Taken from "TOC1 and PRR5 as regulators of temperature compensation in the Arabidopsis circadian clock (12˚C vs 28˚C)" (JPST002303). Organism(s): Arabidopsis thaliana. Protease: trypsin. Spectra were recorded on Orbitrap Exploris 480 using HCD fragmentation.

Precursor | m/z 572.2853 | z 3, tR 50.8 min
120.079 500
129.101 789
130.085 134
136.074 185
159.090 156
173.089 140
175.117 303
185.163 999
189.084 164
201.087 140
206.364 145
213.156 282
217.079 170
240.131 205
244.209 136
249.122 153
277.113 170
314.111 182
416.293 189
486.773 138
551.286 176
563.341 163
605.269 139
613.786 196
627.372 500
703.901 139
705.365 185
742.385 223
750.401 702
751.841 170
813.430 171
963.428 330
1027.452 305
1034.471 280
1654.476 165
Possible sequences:
1. LVFEKAEEM[Oxidation]AQTFR [highly likely]
Theoretical neutral mass: 1713.8396 Da
Intensity explained: 33%
Bonds covered: 4 of 13
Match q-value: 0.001
Measured neutral mass: 1713.834 Da
Labelled peaks: 120.079 (F immonium) | 175.117 (y1) | 185.163 (a2) | 213.156 (b2) | 551.286 (y4) | 605.269 (y10-NH3^2) | 613.786 (y10^2) | 751.841 (y12^2) | 1034.471 (y9-CH4SO)